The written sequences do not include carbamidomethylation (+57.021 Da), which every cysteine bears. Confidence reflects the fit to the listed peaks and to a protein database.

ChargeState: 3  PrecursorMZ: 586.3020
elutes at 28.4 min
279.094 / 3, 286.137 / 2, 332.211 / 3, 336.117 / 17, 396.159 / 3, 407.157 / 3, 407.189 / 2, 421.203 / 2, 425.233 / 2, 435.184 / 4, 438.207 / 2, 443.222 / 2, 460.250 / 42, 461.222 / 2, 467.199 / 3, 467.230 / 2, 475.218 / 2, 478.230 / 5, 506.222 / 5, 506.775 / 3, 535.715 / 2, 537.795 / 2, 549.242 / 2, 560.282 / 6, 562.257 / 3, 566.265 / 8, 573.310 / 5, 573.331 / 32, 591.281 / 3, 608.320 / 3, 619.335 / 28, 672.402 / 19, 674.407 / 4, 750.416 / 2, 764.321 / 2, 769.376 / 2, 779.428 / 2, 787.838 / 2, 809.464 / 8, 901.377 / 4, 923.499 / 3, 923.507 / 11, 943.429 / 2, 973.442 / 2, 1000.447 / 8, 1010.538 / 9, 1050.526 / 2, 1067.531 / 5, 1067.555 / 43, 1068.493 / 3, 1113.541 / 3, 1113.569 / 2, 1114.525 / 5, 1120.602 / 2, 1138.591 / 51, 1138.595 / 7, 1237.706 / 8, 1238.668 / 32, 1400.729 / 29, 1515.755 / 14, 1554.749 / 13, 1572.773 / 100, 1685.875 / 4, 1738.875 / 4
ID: AIGDYVAGSNHVLPTSR 99%
Mods: none; Calculated mass: 1755.8904 Da; Matched intensity: 64%; Bonds covered: 12 of 16; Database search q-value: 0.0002; Source protein: Histidinol dehydrogenase (hisD, Q9A5V1); Position in protein: 354-370; Specificity: one end was not made by the enzyme
What each peak is:
286.137  internal IGD
336.117  internal GDY
396.159  internal GSNH
435.184  internal GDYV
438.207  internal SNHV
443.222  y4-NH3
460.250  y4
573.331  y5
619.335  y12++
672.402  y6
809.464  y7
923.507  y8
1010.538  y9
1050.526  y10-NH3
1067.555  y10
1138.595  y11
1400.729  y13
1515.755  y14
1554.749  y15-H2O
1572.773  y15

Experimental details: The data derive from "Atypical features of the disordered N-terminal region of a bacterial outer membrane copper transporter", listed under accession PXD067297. Source organism: Caulobacter vibrioides NA1000. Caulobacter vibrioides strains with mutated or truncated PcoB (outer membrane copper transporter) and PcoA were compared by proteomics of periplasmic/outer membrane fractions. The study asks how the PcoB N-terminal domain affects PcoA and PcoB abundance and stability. The sample: strain: NA1000; medium: PYE. Protease for the digest: trypsin. Instrument for these spectra: timsTOF Pro.